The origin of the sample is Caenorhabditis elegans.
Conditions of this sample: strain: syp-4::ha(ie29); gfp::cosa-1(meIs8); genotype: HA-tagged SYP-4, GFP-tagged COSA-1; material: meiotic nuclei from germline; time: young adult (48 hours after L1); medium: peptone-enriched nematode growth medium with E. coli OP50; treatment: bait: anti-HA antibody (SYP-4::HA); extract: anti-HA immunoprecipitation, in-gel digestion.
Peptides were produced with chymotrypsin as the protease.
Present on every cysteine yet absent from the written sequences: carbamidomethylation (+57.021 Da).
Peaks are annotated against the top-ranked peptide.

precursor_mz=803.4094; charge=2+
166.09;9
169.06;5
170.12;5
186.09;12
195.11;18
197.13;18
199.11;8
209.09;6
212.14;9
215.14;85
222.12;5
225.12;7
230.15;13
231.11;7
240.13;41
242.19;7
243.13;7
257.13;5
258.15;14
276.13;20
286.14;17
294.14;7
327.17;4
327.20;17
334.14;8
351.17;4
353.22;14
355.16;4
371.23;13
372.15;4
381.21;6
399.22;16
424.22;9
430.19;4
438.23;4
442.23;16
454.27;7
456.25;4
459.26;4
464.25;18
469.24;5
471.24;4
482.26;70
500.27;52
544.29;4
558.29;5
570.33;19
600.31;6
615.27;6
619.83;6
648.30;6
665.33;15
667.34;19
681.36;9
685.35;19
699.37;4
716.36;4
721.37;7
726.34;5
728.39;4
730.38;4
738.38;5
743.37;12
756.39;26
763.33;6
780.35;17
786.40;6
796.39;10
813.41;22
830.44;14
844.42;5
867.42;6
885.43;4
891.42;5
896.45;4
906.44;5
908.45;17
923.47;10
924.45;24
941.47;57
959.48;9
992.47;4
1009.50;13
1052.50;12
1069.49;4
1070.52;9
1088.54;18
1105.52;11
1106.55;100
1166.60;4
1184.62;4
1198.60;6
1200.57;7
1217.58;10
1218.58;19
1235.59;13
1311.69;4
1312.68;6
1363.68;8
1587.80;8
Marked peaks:
- y1, 166.09
- y2, 294.14
- y3, 351.17
- y6, 665.33
- y7, 780.35
- y8, 908.45
- y9, 1009.50
- y10, 1106.55
- y11, 1235.59
- y12, 1363.68
- b2, 243.13
- b3, 371.23
- b4, 500.27
- b10, 1184.62
- b12, 1312.68
- y2-H2O, 276.13
- y3-NH3, 334.14
- y6-NH3, 648.30
- y7-NH3, 763.33
- y8-NH3, 891.42
- y9-NH3, 992.47
- y10-H2O, 1088.54
- y11-H2O, 1217.58
- y13-NH3++, 730.38
- b2-H2O, 225.12
- b3-H2O, 353.22
- b4-H2O, 482.26
- b10-H2O, 1166.60
- a2, 215.14
- int GQ, 186.09
- int PT, 199.11
- int TK-H2O, 212.14
- int TK, 230.15
- int KE-H2O, 240.13
- int IK, 242.19
- int AGQ, 257.13
- int KE, 258.15
- int PTK, 327.20
- int DAGQ, 372.15
- int DKDA, 430.19
- int PTKD, 442.23
- int KEPT, 456.25
- int PTKDK, 570.33
- int PTKDKD, 685.35
Best match: EIKEPTKDKDAGQF (near certain)
Chemical formula: C70H112N18O25
Theoretical neutral mass: 1604.8046 Da
Matched intensity: 58%
Backbone bonds with an ion: 11 of 13
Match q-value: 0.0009
Protein's organism: Caenorhabditis elegans
Precursor neutral mass: 1604.804 Da